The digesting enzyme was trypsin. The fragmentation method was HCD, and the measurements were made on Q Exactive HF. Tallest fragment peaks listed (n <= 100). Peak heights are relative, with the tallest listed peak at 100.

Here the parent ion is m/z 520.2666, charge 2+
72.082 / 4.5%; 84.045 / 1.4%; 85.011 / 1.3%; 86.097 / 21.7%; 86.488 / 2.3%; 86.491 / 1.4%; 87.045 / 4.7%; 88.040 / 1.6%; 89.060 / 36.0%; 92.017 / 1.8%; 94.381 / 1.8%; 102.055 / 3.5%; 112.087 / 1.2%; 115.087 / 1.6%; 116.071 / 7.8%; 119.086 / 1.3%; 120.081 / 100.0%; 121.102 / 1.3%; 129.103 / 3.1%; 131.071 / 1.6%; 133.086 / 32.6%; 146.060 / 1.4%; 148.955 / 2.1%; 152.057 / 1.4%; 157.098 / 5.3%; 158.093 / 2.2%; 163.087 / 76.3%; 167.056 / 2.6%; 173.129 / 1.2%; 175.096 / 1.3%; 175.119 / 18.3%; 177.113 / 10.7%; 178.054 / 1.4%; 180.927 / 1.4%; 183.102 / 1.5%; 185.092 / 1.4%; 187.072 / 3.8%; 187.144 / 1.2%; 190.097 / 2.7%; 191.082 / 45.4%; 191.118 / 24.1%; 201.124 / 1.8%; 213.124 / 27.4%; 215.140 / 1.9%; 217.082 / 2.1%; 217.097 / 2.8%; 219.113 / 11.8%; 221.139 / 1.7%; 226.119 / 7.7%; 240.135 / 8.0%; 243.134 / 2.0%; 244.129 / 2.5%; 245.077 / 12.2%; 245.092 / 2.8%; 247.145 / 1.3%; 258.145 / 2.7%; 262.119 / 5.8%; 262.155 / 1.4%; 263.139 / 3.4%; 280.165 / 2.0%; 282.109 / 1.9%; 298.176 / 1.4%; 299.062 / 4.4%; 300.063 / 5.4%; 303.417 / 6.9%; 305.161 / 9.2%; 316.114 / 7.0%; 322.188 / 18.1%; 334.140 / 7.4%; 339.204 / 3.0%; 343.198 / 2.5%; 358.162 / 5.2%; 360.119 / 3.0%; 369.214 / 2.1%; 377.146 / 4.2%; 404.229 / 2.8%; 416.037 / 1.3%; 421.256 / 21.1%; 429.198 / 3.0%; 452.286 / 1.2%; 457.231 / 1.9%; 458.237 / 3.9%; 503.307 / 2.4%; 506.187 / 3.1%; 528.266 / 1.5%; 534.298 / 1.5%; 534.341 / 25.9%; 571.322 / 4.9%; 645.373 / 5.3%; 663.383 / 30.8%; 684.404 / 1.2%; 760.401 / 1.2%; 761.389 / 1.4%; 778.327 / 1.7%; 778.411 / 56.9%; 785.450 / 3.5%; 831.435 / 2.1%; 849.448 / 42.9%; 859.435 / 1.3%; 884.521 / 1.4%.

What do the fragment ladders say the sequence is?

The precursor is at m/z 520.2666, its charge is 2+, and its neutral mass is 1038.519 Da.

Stepping through the y ions from the C-terminus, beginning from water plus a proton (19.018):
y1 175.119: +156.101 = R
y2 322.188: +147.069 = F
y3 421.256: +99.068 = V
y4 534.341: +113.085 = L/I
y5 663.383: +129.042 = E
y6 778.411: +115.028 = D
y7 849.448: +71.037 = A
Remainder from the last y ion to MH+: 190.08 = F with the terminal +43.01

b series, read from the N-terminus, beginning at a proton (1.007):
b1 191.082: +190.075 = F with the terminal +43.01
b2 262.119: +71.037 = A
b3 377.146: +115.027 = D
b4 506.187: +129.041 = E

The peptide matched here is (carb)-FADELVFR; its mass is calculated as 1038.513 Da. Telling L from I takes more than these masses.

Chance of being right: 85%
Ions assigned: 72.082 -> imm(V), 84.045 -> imm(E-H2O), 86.097 -> imm(L/I), 88.040 -> imm(D), 102.055 -> imm(E), 112.087 -> imm(R-NH3), 120.081 -> imm(F), 158.093 -> y1-NH3+, 163.087 -> a1+, 175.119 -> y1+, 187.072 -> internal AD, 191.082 -> b1+, 215.140 -> internal EL-CO, 217.082 -> internal DE-CO, 243.134 -> internal EL, 245.077 -> internal DE, 247.145 -> internal VF, 262.119 -> b2+, 305.161 -> y2-NH3+, 316.114 -> internal ADE, 322.188 -> y2+, 358.162 -> internal DEL, 377.146 -> b3+, 404.229 -> y3-NH3+, 421.256 -> y3+, 429.198 -> internal ADEL, 457.231 -> internal DELV, 506.187 -> b4+, 534.341 -> y4+, 645.373 -> y5-H2O+, 663.383 -> y5+, 760.401 -> y6-H2O+, 761.389 -> y6-NH3+, 778.411 -> y6+, 831.435 -> y7-H2O+, 849.448 -> y7+